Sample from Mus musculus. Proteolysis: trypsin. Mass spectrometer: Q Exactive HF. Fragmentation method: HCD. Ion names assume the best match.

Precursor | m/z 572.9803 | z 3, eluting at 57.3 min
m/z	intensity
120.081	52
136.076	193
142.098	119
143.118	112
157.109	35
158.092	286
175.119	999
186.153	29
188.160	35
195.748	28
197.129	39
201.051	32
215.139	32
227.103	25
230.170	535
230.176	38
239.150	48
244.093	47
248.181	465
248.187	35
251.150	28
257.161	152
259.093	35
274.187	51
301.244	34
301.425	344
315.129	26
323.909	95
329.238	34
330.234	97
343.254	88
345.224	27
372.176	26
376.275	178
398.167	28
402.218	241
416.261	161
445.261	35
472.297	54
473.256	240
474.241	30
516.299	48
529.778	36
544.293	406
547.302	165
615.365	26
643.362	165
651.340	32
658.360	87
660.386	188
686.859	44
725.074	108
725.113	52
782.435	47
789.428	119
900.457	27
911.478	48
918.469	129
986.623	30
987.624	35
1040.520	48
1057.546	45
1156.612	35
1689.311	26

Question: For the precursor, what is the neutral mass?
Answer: 1715.919 Da, i.e. (m/z − 1.00728) × 3.

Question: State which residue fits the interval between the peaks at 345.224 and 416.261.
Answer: The gap comes to 71.037. The residue that fits is alanine (A), residue mass 71.037.

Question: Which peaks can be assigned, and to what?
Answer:
y1 +R 175.119
y2 +V 274.187
y3 +A 345.224
y4 +A 416.261
y5 +M 547.302
y6 +L 660.386
y7 +E 789.428
y8 +E 918.469
y12^2+ 658.360
b2 +[TMT6plex]-GD 402.218
b3 +A 473.256
b4 +A 544.293
b5 +V 643.362
b8 +REE 1057.546
b10^2+ +LM 651.340
b11^2+ +A 686.859
y1-H2O 157.109
y1-NH3 158.092
y2-NH3 257.161
y8-H2O 900.457
y10-NH3 1156.612
b6-NH3 782.435
b7-NH3 911.478
b8-NH3 1040.520
a3 445.261
a4 516.299
a5 615.365
EE internal 259.093
EEL internal 372.176
cleaved tag 230.170

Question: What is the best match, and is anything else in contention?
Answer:
1. [TMT6plex]-GDAAVREELMAAVR (99%)

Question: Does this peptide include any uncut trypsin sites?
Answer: 1 in total, after R6.

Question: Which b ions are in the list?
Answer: b2, b3, b4, b5, b8, b10 and b11.

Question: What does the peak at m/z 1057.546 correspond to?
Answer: m/z 1057.546 = b8; the first 8 residues (GDAAVREE), charge 1+.

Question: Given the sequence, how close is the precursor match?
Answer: The deviation from the calculated m/z of 572.9803 is 0.0 ppm.